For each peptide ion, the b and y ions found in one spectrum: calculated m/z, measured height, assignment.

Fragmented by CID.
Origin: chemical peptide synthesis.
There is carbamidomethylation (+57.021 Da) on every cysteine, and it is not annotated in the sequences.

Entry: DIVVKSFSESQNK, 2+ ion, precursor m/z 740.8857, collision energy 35
"229.118","12" [b2+]
"261.156","4" [y2+]
"328.187","29" [b3+]
"389.214","1" [y3+]
"395.229","1" [b7++]
"420.198","1" [y7++]
"427.255","10" [b4+]
"476.246","17" [y4+]
"503.266","1" [b9++]
"527.762","15" [y9++]
"555.350","1" [b5+]
"577.296","22" [y10++]
"605.289","6" [y5+]
"610.812","1" [b11++]
"626.830","26" [y11++]
"642.382","8" [b6+]
"667.833","1" [b12++]
"683.372","19" [y12++]
"692.321","20" [y6+]
"789.451","3" [b7+]
"839.389","24" [y7+]
"876.483","2" [b8+]
"926.421","100" [y8+]
"1005.525","6" [b9+]
"1054.516","51" [y9+]
"1092.557","2" [b10+]
"1153.585","22" [y10+]
"1220.616","3" [b11+]
"1252.653","4" [y11+]
"1334.659","4" [b12+]

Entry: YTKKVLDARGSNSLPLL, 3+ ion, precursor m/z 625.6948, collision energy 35
"197.110","1" [b3++]
"245.186","1" [y2+]
"261.158","1" [b4++]
"265.118","1" [b2+]
"342.239","17" [y3+]
"367.234","1" [b6++]
"393.213","1" [b3+]
"424.747","1" [b7++]
"455.323","1" [y4+]
"460.266","1" [b8++]
"478.780","1" [y9++]
"514.298","1" [y10++]
"521.308","1" [b4+]
"538.317","4" [b9++]
"542.355","1" [y5+]
"566.827","1" [b10++]
"610.343","2" [b11++]
"620.377","1" [b5+]
"628.354","1" [y12++]
"656.398","1" [y6+]
"667.365","1" [b12++]
"677.888","1" [y13++]
"710.881","2" [b13++]
"733.461","1" [b6+]
"743.430","1" [y7+]
"767.423","100" [b14++]
"800.451","1" [y8+]
"805.983","1" [y15++]
"815.949","1" [b15++]
"848.488","1" [b7+]
"856.507","1" [y16++]
"872.491","29" [b16++]
"919.525","1" [b8+]
"956.552","1" [y9+]
"1027.589","1" [y10+]
"1075.626","1" [b9+]
"1132.647","1" [b10+]
"1142.616","1" [y11+]
"1219.679","1" [b11+]
"1333.722","1" [b12+]

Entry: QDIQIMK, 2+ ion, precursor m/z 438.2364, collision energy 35
"147.113","33" [y1+]
"244.093","13" [b2+]
"260.152","22" [y4++]
"278.153","72" [y2+]
"357.177","20" [b3+]
"374.207","8" [y6++]
"391.237","100" [y3+]
"485.235","4" [b4+]
"519.296","72" [y4+]
"598.320","7" [b5+]
"632.380","34" [y5+]
"729.360","15" [b6+]
"747.407","10" [y6+]

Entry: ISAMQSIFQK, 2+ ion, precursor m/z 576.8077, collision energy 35
"201.123","20" [b2+]
"272.160","18" [b3+]
"275.171","11" [y2+]
"403.201","18" [b4+]
"422.240","62" [y3+]
"441.231","10" [y7++]
"476.750","27" [y8++]
"520.266","34" [y9++]
"531.260","51" [b5+]
"535.324","28" [y4+]
"618.292","9" [b6+]
"622.356","78" [y5+]
"731.376","14" [b7+]
"750.414","91" [y6+]
"878.444","13" [b8+]
"881.455","49" [y7+]
"952.492","100" [y8+]
"1006.503","63" [b9+]
"1039.524","36" [y9+]

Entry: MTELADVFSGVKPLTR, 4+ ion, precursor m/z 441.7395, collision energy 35
"175.119","2" [y1+]
"195.129","1" [y3++]
"205.471","1" [y5+++]
"233.095","2" [b2+]
"238.494","1" [y6+++]
"243.655","4" [y4++]
"276.167","1" [y2+]
"286.512","3" [y8+++]
"307.703","1" [y5++]
"335.534","29" [y9+++]
"357.237","3" [y6++]
"362.138","6" [b3+]
"368.557","13" [y10+++]
"385.748","26" [y7++]
"389.251","1" [y3+]
"406.900","18" [y11+++]
"429.264","56" [y8++]
"468.273","2" [y13+++]
"475.222","16" [b4+]
"486.303","5" [y4+]
"502.798","100" [y9++]
"511.287","1" [y14+++]
"544.970","3" [y15+++]
"546.259","10" [b5+]
"552.332","19" [y10++]
"609.846","39" [y11++]
"614.398","1" [y5+]
"639.824","3" [b12++]
"645.364","1" [y12++]
"661.286","32" [b6+]
"688.350","1" [b13++]
"701.906","1" [y13++]
"713.467","1" [y6+]
"760.355","19" [b7+]
"766.428","1" [y14++]
"770.488","1" [y7+]
"795.416","1" [b15++]
"907.423","2" [b8+]
"994.455","1" [b9+]
"1051.476","1" [b10+]
"1150.545","1" [b11+]

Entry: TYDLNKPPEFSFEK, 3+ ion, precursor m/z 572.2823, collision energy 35
"212.116","1" [y3++]
"265.118","6" [b2+]
"276.155","1" [y2+]
"329.166","1" [y5++]
"368.187","1" [b6++]
"380.145","4" [b3+]
"393.687","1" [y6++]
"416.714","3" [b7++]
"423.224","2" [y3+]
"442.213","2" [y7++]
"465.240","1" [b8++]
"490.740","5" [y8++]
"493.229","2" [b4+]
"510.256","1" [y4+]
"529.761","1" [b9++]
"603.295","1" [b10++]
"607.272","1" [b5+]
"611.809","8" [y10++]
"646.812","1" [b11++]
"657.324","1" [y5+]
"668.351","13" [y11++]
"720.346","1" [b12++]
"725.864","100" [y12++]
"735.367","1" [b6+]
"784.867","1" [b13++]
"786.367","1" [y6+]
"807.396","4" [y13++]
"832.420","1" [b7+]
"883.420","1" [y7+]
"929.473","1" [b8+]
"980.472","3" [y8+]
"1058.515","1" [b9+]
"1108.567","1" [y9+]
"1222.610","1" [y10+]

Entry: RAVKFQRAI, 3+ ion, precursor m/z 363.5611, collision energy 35
"132.102","4" [y1+]
"164.111","1" [b3++]
"180.124","1" [y3++]
"203.139","3" [y2+]
"228.146","17" [b2+]
"228.158","17" [b4++]
"244.153","2" [y4++]
"301.692","50" [b5++]
"317.687","80" [y5++]
"327.214","79" [b3+]
"359.240","19" [y3+]
"365.722","1" [b6++]
"381.735","8" [y6++]
"431.269","4" [y7++]
"443.772","11" [b7++]
"455.309","96" [b4+]
"466.787","9" [y8++]
"479.291","21" [b8++]
"487.299","100" [y4+]
"602.377","1" [b5+]
"634.367","57" [y5+]
"730.436","1" [b6+]
"762.462","3" [y6+]
"861.531","1" [y7+]

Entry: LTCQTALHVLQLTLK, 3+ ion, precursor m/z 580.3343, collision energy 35
"181.126","1" [y3++]
"215.139","11" [b2+]
"260.197","1" [y2+]
"358.239","2" [y6++]
"361.245","3" [y3+]
"375.170","1" [b3+]
"407.773","2" [y7++]
"463.232","6" [b8++]
"474.329","2" [y4+]
"476.303","5" [y8++]
"503.228","13" [b4+]
"512.766","4" [b9++]
"532.845","6" [y9++]
"568.364","17" [y10++]
"569.308","6" [b10++]
"602.387","6" [y5+]
"604.276","1" [b5+]
"618.887","12" [y11++]
"633.337","4" [b11++]
"675.313","4" [b6+]
"682.917","22" [y12++]
"689.879","2" [b12++]
"715.471","11" [y6+]
"740.403","6" [b13++]
"762.932","100" [y13++]
"788.397","3" [b7+]
"813.456","41" [y14++]
"814.540","10" [y7+]
"925.456","1" [b8+]
"951.599","2" [y8+]
"1024.524","1" [b9+]
"1064.683","1" [y9+]
"1137.609","1" [b10+]
"1364.826","1" [y12+]

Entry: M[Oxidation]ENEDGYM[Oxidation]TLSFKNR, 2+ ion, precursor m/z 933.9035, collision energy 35
"277.085","1" [b2+]
"289.162","5" [y2+]
"391.128","4" [b3+]
"417.257","14" [y3+]
"433.248","2" [y7++]
"506.766","5" [y8++]
"520.171","10" [b4+]
"564.325","24" [y4+]
"588.298","3" [y9++]
"616.808","9" [y10++]
"635.198","45" [b5+]
"651.357","50" [y5+]
"674.322","8" [y11++]
"692.219","4" [b6+]
"738.843","4" [y12++]
"764.441","28" [y6+]
"789.826","5" [b13++]
"795.865","37" [y13++]
"846.848","3" [b14++]
"855.283","8" [b7+]
"860.386","23" [y14++]
"865.489","26" [y7+]
"1002.318","3" [b8+]
"1012.524","15" [y8+]
"1103.366","3" [b9+]
"1175.588","6" [y9+]
"1216.450","6" [b10+]
"1232.609","100" [y10+]
"1303.482","2" [b11+]
"1347.636","13" [y11+]
"1450.550","1" [b12+]
"1476.679","5" [y12+]
"1578.645","1" [b13+]
"1590.722","4" [y13+]
"1692.688","4" [b14+]

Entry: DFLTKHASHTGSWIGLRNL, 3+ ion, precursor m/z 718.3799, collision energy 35
"246.145","3" [y2+]
"258.169","1" [y4++]
"263.103","13" [b2+]
"303.168","1" [b5++]
"343.221","2" [y6++]
"376.187","8" [b3+]
"402.246","8" [y3+]
"407.216","2" [b7++]
"436.261","1" [y7++]
"450.732","3" [b8++]
"477.234","12" [b4+]
"479.777","2" [y8++]
"508.288","1" [y9++]
"515.330","11" [y4+]
"519.262","15" [b9++]
"558.812","6" [y10++]
"569.786","20" [b10++]
"572.352","83" [y5+]
"598.296","12" [b11++]
"605.329","13" [b5+]
"627.341","11" [y11++]
"641.812","39" [b12++]
"670.857","16" [y12++]
"685.436","57" [y6+]
"706.376","100" [y13++]
"734.852","17" [b13++]
"742.388","6" [b6+]
"774.905","45" [y14++]
"791.394","81" [b14++]
"813.425","10" [b7+]
"819.905","12" [b15++]
"838.953","11" [y15++]
"871.515","30" [y7+]
"876.447","18" [b16++]
"889.476","44" [y16++]
"900.457","13" [b8+]
"946.018","33" [y17++]
"958.547","17" [y8+]
"1011.519","9" [b18++]
"1015.568","31" [y9+]
"1019.553","5" [y18++]
"1037.516","7" [b9+]
"1116.616","20" [y10+]
"1138.564","2" [b10+]
"1195.585","1" [b11+]
"1253.675","2" [y11+]
"1282.617","1" [b12+]
"1340.707","3" [y12+]
"1411.744","1" [y13+]
"1581.781","1" [b14+]

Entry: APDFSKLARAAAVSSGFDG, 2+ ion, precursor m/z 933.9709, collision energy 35
"284.124","1" [b3+]
"338.135","2" [y3+]
"395.156","1" [y4+]
"431.193","2" [b4+]
"482.188","5" [y5+]
"518.225","2" [b5+]
"519.254","1" [y11++]
"529.293","2" [b10++]
"554.773","1" [y12++]
"564.812","1" [b11++]
"569.220","22" [y6+]
"600.330","3" [b12++]
"611.315","1" [y13++]
"646.320","5" [b6+]
"649.864","9" [b13++]
"668.289","7" [y7+]
"675.362","2" [y14++]
"693.380","9" [b14++]
"718.878","3" [y15++]
"736.896","8" [b15++]
"739.326","8" [y8+]
"759.404","6" [b7+]
"765.407","9" [b16++]
"792.412","21" [y16++]
"810.363","3" [y9+]
"830.441","10" [b8+]
"838.941","34" [b17++]
"849.926","20" [y17++]
"881.400","5" [y10+]
"896.455","100" [b18++]
"898.452","10" [y18++]
"986.542","8" [b9+]
"1037.501","10" [y11+]
"1057.579","8" [b10+]
"1108.538","14" [y12+]
"1128.616","28" [b11+]
"1199.653","23" [b12+]
"1221.622","14" [y13+]
"1298.722","68" [b13+]
"1349.717","4" [y14+]
"1385.754","6" [b14+]
"1436.749","4" [y15+]
"1472.786","1" [b15+]
"1529.807","1" [b16+]
"1583.818","2" [y16+]
"1676.875","1" [b17+]
"1698.845","1" [y17+]
"1795.897","1" [y18+]